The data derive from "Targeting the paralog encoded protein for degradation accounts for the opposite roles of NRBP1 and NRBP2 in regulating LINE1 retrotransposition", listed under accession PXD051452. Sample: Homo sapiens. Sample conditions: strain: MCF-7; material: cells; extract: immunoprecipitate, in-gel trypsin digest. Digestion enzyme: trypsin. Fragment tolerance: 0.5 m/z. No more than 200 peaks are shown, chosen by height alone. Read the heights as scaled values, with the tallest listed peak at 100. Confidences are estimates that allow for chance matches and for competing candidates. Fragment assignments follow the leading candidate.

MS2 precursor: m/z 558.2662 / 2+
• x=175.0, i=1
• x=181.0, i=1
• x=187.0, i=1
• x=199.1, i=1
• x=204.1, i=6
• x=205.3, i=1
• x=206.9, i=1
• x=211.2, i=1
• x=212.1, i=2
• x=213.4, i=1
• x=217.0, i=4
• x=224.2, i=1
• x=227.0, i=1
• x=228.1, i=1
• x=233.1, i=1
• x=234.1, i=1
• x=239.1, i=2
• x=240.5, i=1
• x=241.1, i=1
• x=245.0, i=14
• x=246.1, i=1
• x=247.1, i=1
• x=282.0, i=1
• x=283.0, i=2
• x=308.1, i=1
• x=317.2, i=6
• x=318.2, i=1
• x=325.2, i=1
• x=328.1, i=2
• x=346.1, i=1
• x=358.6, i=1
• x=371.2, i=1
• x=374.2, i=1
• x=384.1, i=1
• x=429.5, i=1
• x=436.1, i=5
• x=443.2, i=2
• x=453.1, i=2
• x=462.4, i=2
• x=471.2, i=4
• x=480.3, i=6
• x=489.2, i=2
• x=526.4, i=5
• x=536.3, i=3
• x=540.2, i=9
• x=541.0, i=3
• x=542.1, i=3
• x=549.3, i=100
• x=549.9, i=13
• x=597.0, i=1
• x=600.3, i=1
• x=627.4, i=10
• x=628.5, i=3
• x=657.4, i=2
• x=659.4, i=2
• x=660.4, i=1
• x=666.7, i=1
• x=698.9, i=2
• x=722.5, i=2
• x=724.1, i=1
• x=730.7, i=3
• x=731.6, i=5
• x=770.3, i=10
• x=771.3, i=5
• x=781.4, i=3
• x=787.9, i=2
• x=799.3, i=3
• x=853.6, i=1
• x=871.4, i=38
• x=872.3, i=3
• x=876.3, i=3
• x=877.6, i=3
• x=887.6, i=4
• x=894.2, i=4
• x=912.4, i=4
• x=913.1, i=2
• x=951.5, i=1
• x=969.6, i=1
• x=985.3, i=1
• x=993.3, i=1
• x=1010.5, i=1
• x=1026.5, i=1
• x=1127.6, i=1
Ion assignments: {"204.1": "y2", "317.2": "y3", "480.3": "y4", "627.4": "y5", "770.3": "y6", "871.4": "y7", "245.0": "b2", "799.3": "b6", "912.4": "b7", "471.2": "b4-H2O", "781.4": "b6-H2O", "894.2": "b7-H2O", "217.0": "a2", "549.3": "precursor-H2O(2+)", "549.9": "precursor-NH3(2+)", "628.5": "y5 M+1", "872.3": "y7 M+1"}
Rank 1: DETE[+14.0157]FYLGK (confidence 90%)
Elemental formula: C51H74N10O18; Monoisotopic mass: 1114.5183 Da; Intensity explained: 69%; Cleavages seen: 6 of 8; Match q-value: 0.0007; From protein: Large ribosomal subunit protein eL33 (RPL35A, P18077)